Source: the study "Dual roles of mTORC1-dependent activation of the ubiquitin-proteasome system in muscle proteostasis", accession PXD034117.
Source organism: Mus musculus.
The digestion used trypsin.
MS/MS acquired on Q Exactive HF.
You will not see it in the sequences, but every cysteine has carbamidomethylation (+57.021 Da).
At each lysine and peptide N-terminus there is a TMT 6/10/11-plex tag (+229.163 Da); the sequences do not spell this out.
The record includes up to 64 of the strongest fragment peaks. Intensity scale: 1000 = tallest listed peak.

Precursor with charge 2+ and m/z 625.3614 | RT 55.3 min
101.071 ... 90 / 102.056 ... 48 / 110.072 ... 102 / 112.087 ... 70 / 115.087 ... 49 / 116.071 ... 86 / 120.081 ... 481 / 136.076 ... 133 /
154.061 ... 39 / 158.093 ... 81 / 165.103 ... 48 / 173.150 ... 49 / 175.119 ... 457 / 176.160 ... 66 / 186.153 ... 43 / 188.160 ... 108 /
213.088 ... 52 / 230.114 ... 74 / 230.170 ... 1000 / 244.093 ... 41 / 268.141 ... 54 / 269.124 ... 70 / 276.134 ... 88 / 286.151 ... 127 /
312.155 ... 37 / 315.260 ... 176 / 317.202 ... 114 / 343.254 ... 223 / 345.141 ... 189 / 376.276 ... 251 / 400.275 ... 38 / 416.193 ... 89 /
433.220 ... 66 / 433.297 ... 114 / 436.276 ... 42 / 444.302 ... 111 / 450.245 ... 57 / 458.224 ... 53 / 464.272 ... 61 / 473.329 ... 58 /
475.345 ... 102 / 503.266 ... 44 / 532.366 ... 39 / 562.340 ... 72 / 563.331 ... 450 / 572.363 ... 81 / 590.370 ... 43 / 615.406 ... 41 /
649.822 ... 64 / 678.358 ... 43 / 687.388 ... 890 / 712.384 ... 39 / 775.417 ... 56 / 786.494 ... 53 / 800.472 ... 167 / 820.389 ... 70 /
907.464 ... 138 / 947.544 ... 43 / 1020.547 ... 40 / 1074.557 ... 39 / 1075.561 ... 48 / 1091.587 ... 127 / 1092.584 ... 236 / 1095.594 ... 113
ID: ITQDIFQR
Conf.: 99%
Close rivals: nothing close
PTMs: only the fixed ones; Elemental formula: C53[13C]4H93N14[15N]O16; Intensity explained: 64%; Bonds covered: 7 of 7; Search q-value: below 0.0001; Source protein: Methionine--tRNA ligase, cytoplasmic (Mars1, Q68FL6); Location: 367-374; Organism: Mus musculus; Neutral mass: 1248.708 Da; Order not shown by the fragments: none
Matched peaks:
- cleaved tag, 230.170
- b(4), 687.388
- immonium F, 120.081
- y(1), 175.119
- y(4), 563.331
- b(1), 343.254
- int(TQD), 345.141
- a(1), 315.260
- b(5), 800.472
- y(7), 907.464
- y(2)-NH3, 286.151
- b(2), 444.302
- immonium Q, 101.071
- int(FQ), 276.134
- y(1)-NH3, 158.093
- b(3), 572.363
- int(TQ), 230.114
- immonium R-NH3, 112.087
- y(3)-NH3, 433.220
- y(3), 450.245
- int(TQDI), 458.224
- y(5), 678.358
- b(6), 947.544
- int(QD), 244.093